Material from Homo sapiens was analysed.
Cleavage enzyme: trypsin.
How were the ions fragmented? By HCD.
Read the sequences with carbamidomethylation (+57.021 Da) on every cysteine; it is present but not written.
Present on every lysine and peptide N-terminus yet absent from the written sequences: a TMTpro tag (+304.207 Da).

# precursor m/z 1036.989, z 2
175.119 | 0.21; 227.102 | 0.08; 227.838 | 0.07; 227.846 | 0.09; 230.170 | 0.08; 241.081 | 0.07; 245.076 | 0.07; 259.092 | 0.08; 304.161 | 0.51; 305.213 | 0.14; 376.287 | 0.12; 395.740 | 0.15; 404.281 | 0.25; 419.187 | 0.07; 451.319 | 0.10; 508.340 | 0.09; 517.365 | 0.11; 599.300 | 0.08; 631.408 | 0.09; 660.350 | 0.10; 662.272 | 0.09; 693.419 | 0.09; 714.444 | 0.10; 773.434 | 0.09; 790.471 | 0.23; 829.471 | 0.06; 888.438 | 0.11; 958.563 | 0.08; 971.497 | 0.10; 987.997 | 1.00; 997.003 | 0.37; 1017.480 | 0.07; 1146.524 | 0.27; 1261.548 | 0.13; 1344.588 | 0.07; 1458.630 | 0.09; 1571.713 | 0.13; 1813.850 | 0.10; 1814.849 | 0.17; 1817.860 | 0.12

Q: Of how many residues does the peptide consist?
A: 14 amino acid residues.

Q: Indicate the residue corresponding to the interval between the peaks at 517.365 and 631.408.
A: The gap is 114.043, which matches asparagine (N), residue mass 114.043.

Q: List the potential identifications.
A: VLNT[Phospho]DEELINEDER, probability 0.99

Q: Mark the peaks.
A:
ion	m/z
p-H3PO4++	987.997
y2	304.161
y9	1146.524
b1	404.281
y1	175.119
cleaved tag	305.213
y13-H3PO4	1571.713
y10	1261.548
a1	376.287
y7	888.438
b2	517.365
b4-H3PO4	714.444
b3	631.408
y5	662.272
y12-H3PO4	1458.630
int. EE	259.092
y11-H3PO4	1344.588
int. DE	245.076
y8	1017.480
int. EE-H2O	241.081
y3	419.187
b5-H3PO4	829.471

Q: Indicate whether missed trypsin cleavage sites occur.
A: There are none.

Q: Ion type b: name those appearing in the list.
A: b1, b2 and b3.